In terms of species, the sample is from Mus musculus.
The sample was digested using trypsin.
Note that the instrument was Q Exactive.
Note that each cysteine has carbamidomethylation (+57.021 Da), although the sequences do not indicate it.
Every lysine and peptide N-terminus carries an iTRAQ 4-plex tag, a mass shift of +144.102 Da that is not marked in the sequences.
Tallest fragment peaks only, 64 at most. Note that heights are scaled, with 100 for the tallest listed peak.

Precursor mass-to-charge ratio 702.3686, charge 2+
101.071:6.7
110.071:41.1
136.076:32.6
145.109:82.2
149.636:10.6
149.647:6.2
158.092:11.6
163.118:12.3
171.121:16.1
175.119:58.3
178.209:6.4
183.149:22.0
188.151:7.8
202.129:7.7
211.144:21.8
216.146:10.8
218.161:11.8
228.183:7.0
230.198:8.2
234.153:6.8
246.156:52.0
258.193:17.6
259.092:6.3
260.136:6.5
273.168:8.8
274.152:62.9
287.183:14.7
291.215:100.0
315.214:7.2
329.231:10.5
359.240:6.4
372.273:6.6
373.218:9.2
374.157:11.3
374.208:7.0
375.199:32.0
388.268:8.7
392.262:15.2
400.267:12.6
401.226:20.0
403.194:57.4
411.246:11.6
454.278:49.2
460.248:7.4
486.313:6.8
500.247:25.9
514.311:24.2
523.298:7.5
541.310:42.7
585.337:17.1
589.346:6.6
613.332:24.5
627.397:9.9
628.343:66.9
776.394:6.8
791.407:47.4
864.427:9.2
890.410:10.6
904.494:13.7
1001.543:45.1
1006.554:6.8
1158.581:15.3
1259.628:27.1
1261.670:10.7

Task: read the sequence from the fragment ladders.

In neutral form, the 2+ precursor at m/z 702.3686 has a mass of 1402.723 Da.

The y series goes from the C-terminus, and its starting value is water plus a proton (19.018):
y1 291.215: +272.197 = K(+144.10)
y2 454.278: +163.063 = Y
y3 541.310: +87.032 = S
y4 628.343: +87.033 = S
y5 791.407: +163.064 = Y
y6 904.494: +113.087 = L/I
y7 1001.543: +97.049 = P
Going from the last y ion to the whole peptide (MH+): 402.19 = maybe E + E, after taking off the terminal +144.10

b ladder from the N-terminus, baseline proton = 1.007:
b1 274.152: +273.145 = E with the terminal +144.10
b2 403.194: +129.042 = E
b3 500.247: +97.053 = P
b4 613.332: +113.085 = L/I
b5 776.394: +163.062 = Y

The spectrum matches EEPLYSSYK, whose calculated mass is 1402.722 Da. Telling L from I takes more than these masses.

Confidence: almost certain, 99%
Identified fragments: y1 (291.215), tag ion (145.109), y4 (628.343), b1 (274.152), b2 (403.194), a1 (246.156), y2 (454.278), y5 (791.407), y7 (1001.543), y3 (541.310), Imm-Y (136.076), a2 (375.199), b3 (500.247), b4 (613.332), int. PL-CO (183.149), int. PL (211.144), a4 (585.337), y6 (904.494), y3-H2O (523.298), int. PLY (374.208), b5 (776.394)